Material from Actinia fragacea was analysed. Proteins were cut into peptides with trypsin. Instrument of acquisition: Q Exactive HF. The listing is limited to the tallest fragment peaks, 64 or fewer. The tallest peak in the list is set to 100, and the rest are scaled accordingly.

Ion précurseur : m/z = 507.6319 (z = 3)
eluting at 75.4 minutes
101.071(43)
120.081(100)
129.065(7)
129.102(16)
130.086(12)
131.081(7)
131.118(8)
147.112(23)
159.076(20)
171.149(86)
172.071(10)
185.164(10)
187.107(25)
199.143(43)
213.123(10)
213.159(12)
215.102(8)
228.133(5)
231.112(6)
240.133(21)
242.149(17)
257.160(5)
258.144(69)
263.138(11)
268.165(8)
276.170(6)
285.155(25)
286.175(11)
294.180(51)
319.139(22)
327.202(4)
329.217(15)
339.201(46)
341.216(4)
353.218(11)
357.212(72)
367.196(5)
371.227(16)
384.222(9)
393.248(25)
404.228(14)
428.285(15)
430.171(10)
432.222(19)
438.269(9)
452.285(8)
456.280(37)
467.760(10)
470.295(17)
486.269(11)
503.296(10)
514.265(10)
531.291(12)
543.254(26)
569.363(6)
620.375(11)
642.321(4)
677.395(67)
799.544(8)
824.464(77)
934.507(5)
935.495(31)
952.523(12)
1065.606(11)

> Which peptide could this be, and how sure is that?
VVSAVLQFGNLVFK
Est. probability: 99%

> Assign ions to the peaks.
y1 = 147.112; y2 = 294.180; y3 = 393.248; y5 = 620.375; y6 = 677.395; y6 2+ = 339.201; y7 = 824.464; y8 = 952.523; y9 = 1065.606; b2 = 199.143; b3 = 286.175; b4 = 357.212; b5 = 456.280; b6 = 569.363; y1-H2O = 129.102; y1-NH3 = 130.086; y2-H2O = 276.170; y8-NH3 = 935.495; b3-H2O = 268.165; b5-H2O = 438.269; a2 = 171.149; a4 = 329.217; a5 = 428.285; internal-SA-CO = 131.081; internal-SA = 159.076; internal-GN = 172.071; internal-VL-CO = 185.164; internal-VS = 187.107; internal-VL = 213.159; internal-NL = 228.133; internal-VSA-H2O = 240.133; internal-LQ = 242.149; internal-VSA = 258.144; internal-GNL = 285.155; internal-FGN = 319.139; internal-NLV = 327.202; internal-VLQ = 341.216; internal-SAVL = 371.227; internal-GNLV = 384.222; internal-FGNL = 432.222; imm(Q) = 101.071; imm(F) = 120.081

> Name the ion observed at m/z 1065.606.
The ion y9 gives the peak at m/z 1065.606; it corresponds to the last 9 residues (LQFGNLVFK), charge 1+.

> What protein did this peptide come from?
Myosin-10-like (LOC116307794, A0A6P8J216, Actinia tenebrosa), residues 346 to 359.